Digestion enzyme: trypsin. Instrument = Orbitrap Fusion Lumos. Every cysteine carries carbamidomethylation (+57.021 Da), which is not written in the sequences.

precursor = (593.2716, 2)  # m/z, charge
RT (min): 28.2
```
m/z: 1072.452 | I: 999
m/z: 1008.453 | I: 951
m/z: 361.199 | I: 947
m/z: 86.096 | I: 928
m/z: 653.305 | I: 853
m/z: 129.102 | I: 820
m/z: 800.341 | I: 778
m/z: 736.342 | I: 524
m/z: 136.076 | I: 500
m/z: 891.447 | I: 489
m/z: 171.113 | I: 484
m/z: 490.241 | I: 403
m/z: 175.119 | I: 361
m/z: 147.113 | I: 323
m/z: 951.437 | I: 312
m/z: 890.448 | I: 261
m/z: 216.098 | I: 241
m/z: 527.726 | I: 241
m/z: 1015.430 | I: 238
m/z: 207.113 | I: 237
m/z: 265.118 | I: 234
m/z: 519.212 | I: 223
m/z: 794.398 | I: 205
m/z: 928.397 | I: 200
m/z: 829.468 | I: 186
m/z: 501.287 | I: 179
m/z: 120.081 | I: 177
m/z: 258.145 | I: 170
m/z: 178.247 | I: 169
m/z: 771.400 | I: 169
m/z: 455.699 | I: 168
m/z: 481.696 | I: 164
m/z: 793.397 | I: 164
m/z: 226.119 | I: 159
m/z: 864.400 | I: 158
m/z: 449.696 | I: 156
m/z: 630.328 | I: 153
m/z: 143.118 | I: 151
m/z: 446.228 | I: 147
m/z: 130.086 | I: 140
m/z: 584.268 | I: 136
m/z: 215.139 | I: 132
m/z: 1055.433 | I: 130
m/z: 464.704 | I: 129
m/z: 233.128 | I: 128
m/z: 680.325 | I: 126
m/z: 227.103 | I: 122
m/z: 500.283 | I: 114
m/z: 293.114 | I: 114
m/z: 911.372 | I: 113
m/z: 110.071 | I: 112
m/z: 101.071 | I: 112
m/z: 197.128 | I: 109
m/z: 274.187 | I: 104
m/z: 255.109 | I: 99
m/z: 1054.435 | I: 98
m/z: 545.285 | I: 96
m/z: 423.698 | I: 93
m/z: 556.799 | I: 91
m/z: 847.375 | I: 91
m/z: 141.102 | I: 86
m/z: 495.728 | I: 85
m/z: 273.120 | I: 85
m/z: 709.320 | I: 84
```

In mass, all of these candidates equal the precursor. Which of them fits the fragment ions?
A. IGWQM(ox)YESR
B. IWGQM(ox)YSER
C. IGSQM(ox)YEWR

C fits best. Matches among the b and y ions: 4 for A, 2 for B and 11 for C.

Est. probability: 0.99
Peak labels: y1 (175.119), y2 (361.199), y3 (490.241), y4 (653.305), y5 (800.341), y6 (928.397), y6 2+ (464.704), y7 (1015.430), y8 (1072.452), b2 (171.113), b3 (258.145), y5-CH4SO (736.342), y6-CH4SO (864.400), y6-NH3 (911.372), y6-H2O 2+ (455.699), y7-CH4SO (951.437), y8-CH4SO (1008.453), y8-H2O (1054.435), y8-NH3 (1055.433), y8-H2O 2+ (527.726), a2 (143.118), precursor-H2O 2+ (584.268), internal-SQ (216.098), internal-GSQ-H2O (255.109), internal-YE-CO (265.118), internal-GSQ (273.120), internal-YE (293.114), Imm-L/I (86.096), Imm-Q (101.071), Imm-Y (136.076)